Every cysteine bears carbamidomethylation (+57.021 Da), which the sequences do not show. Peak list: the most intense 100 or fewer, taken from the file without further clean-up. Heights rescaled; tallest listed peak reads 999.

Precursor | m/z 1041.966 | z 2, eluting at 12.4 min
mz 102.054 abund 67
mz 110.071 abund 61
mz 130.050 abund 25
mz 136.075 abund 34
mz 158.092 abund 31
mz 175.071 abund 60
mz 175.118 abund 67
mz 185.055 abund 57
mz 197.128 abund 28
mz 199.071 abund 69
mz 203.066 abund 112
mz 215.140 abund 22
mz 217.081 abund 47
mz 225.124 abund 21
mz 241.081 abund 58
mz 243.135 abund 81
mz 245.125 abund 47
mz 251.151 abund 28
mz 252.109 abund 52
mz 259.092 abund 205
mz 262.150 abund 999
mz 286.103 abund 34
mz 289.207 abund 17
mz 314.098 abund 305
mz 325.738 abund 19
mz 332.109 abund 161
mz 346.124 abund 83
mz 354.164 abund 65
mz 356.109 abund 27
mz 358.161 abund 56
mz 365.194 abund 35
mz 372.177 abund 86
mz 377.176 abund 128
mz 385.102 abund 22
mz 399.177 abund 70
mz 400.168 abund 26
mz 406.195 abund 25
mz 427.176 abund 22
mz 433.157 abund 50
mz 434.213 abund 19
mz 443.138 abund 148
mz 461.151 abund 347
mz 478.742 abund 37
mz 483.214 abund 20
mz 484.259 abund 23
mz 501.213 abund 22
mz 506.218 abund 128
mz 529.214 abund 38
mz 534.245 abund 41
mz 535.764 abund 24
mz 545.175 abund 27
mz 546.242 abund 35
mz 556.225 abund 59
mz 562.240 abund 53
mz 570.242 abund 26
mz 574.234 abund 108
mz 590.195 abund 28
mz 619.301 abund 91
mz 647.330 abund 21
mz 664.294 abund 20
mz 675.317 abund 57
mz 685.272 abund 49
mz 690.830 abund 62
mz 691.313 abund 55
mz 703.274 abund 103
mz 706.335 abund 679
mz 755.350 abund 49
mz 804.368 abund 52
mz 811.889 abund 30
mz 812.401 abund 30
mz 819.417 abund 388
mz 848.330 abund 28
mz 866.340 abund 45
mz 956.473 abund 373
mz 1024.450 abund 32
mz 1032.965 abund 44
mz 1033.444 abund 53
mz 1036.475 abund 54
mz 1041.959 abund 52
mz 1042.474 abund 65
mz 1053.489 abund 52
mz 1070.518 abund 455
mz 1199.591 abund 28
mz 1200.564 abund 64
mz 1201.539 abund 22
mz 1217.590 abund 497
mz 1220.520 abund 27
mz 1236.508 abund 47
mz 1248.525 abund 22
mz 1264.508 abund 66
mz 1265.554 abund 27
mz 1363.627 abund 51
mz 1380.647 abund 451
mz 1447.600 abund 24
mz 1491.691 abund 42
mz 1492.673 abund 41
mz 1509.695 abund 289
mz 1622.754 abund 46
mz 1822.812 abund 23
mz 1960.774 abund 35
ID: DSEELEYFNHISIEDSR
Posterior probability: 99%
Monoisotopic mass: 2081.9178 Da; Intensity explained: 88%; Bond coverage: 15 of 16; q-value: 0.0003; Measured neutral mass: 2081.917 Da; Stretches of unproven order: D1-S2
Ion assignments: 102.054 immonium E; 110.071 immonium H; 136.075 immonium Y; 158.092 y(1)-NH3; 175.071 a(2); 175.118 y(1); 185.055 b(2)-H2O; 199.071 int SE-H2O; 203.066 b(2); 215.140 int EL-CO; 217.081 int SE; 225.124 int EL-H2O; 241.081 int EE-H2O; 243.135 int EL; 245.125 y(2)-NH3; 251.151 int HI; 252.109 int NH; 259.092 int EE; 262.150 y(2); 314.098 b(3)-H2O; 332.109 b(3); 346.124 int SEE; 354.164 int EEL-H2O; 358.161 int IED; 365.194 int NHI; 372.177 int EEL; 377.176 y(3); 399.177 int FNH; 406.195 int LEY; 433.157 a(4); 443.138 b(4)-H2O; 461.151 b(4); 478.742 y(8)²⁺; 506.218 y(4); 535.764 y(9)²⁺; 546.242 a(5); 556.225 b(5)-H2O; 562.240 int YFNH; 574.234 b(5); 619.301 y(5); 685.272 b(6)-H2O; 690.830 y(11)²⁺; 703.274 b(6); 706.335 y(6); 755.350 y(12)²⁺; 811.889 y(13)²⁺; 819.417 y(7); 848.330 b(7)-H2O; 866.340 b(7); 956.473 y(8); 1032.965 precursor-H2O²⁺; 1033.444 precursor-NH3²⁺; 1041.959 precursor²⁺; 1053.489 y(9)-NH3; 1070.518 y(9); 1200.564 y(10)-NH3; 1217.590 y(10); 1236.508 a(10); 1264.508 b(10); 1363.627 y(11)-NH3; 1380.647 y(11); 1447.600 b(12)-NH3; 1491.691 y(12)-H2O; 1492.673 y(12)-NH3; 1509.695 y(12)

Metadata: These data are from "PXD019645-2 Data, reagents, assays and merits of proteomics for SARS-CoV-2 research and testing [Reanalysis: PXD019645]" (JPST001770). Digestion: trypsin. The peptides were measured on Orbitrap Fusion Lumos.